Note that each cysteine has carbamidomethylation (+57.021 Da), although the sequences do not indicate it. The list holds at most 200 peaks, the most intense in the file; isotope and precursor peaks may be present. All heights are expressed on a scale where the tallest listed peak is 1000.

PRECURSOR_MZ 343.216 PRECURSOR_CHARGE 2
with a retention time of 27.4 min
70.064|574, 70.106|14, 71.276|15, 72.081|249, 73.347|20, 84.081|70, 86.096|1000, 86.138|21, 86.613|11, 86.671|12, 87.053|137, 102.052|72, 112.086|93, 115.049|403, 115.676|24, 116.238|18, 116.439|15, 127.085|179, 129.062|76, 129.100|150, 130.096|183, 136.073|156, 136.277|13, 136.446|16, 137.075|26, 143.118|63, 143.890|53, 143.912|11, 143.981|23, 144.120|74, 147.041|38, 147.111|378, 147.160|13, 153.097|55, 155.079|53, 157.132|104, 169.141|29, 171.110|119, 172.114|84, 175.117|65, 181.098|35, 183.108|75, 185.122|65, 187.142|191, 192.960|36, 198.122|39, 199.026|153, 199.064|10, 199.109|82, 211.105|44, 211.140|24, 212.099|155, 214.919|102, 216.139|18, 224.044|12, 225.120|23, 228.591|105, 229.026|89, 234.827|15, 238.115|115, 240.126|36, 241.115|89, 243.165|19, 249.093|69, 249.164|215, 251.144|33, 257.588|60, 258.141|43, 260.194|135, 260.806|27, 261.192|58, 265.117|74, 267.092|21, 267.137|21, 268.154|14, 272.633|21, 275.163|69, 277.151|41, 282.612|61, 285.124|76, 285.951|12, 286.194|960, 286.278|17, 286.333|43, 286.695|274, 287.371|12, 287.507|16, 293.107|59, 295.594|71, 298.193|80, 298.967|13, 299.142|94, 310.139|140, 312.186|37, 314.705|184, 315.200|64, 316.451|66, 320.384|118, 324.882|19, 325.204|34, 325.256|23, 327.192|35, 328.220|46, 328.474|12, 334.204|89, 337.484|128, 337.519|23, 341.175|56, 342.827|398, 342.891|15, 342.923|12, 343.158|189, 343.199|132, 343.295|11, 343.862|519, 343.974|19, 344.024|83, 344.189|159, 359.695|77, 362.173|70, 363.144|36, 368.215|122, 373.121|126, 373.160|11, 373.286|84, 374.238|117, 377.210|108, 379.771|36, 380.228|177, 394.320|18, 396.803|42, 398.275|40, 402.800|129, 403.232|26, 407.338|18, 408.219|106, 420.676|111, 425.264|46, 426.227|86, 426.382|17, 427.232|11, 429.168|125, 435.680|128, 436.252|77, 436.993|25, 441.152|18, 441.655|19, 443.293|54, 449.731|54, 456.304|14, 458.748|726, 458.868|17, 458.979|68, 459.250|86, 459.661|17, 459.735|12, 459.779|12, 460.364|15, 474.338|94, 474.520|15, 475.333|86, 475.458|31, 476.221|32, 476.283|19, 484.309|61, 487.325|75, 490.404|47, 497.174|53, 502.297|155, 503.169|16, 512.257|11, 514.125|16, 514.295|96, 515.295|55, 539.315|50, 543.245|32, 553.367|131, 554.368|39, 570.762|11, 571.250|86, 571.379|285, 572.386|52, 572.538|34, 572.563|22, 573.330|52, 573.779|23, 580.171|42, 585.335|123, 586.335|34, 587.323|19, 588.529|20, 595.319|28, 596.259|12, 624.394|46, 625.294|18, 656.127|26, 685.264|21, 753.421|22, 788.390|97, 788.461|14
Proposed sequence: GGPTILK, almost certain
Mods: none
Formula: C31H56N8O9
Bond coverage: 6 of 6
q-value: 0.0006
Neutral mass: 684.417 Da
Annotation:
m/z 86.10: imm(L/I)
m/z 286.19: y5++
m/z 70.06: imm(P)
m/z 115.05: b2
m/z 147.11: y1
m/z 571.38: y5
m/z 286.70: y5++ 13C
m/z 314.71: y6++
m/z 212.10: b3
m/z 129.10: y1-H2O
m/z 260.19: y2
m/z 553.37: y5-H2O
m/z 408.22: b5-H2O
m/z 334.20: prec-H2O++
m/z 426.23: b5
m/z 373.29: y3
m/z 84.08: imm(K-NH3)
m/z 572.39: y5 13C
m/z 539.32: b6
m/z 328.22: TIL internal
m/z 554.37: y5-H2O 13C
m/z 243.17: y2-NH3
m/z 427.23: b5 13C

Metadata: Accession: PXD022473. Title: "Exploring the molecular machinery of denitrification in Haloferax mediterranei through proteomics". Sample species: Haloferax mediterranei ATCC 33500. Conditions of this sample: strain: R-4 (ATCC 33500); material: membrane fraction (detergent micelles); genotype: wild type; treatment: anaerobic with 50 mM nitrate (denitrifying); time: 6 days anaerobic incubation; medium: 20% salt water with 0.5% yeast extract; extract: Triton X-100 solubilised membrane proteins; method: reversed-phase peptide LC, positive ESI QTOF, Auto MS/MS. Protein digestion was performed with trypsin. The experiment used CID for fragmentation.